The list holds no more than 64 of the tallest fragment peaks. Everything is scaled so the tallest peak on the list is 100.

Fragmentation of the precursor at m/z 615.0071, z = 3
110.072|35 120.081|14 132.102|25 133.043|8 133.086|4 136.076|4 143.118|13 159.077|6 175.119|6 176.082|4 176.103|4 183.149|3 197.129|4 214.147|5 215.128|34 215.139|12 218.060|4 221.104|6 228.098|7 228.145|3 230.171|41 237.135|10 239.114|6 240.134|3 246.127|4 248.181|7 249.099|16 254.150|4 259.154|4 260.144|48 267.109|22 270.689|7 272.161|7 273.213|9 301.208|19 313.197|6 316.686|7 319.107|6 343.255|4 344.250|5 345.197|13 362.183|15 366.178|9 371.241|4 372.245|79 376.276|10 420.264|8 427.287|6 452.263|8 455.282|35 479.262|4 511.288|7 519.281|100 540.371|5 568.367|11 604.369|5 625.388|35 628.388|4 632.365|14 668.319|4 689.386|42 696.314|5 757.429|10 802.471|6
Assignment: [TMT6plex]-AAM[Oxidation]LGITGC[Carbamidomethyl]LVHEIL (uncertain); else [TMT6plex]-AAM[Oxidation]LGITGC[Carbamidomethyl]LVHELL (uncertain)
Observed mass: 1841.999 Da
Identified fragments (best match): {"b3": 519.281, "b2": 372.245, "b5": 689.386, "intact tag": 230.171, "b3-CH4SO": 455.282, "b5-CH4SO": 625.388, "immonium H": 110.072, "y1": 132.102, "b1": 301.208, "b4": 632.365, "b4-CH4SO": 568.367, "a1": 273.213, "int. VHE": 366.178, "immonium C(cam)": 133.043, "int. GIT": 272.161, "y4": 511.288, "b6": 802.471, "int. TGC[Carbamidomethyl]": 319.107, "a2": 344.250, "a4": 604.369, "int. LVHE": 479.262, "int. GIT-H2O": 254.150}

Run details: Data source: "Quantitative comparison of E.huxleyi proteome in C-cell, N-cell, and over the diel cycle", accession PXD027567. The sample comes from Emiliania huxleyi. Digested with trypsin. The instrument was Q Exactive HF, and the fragmentation method was HCD.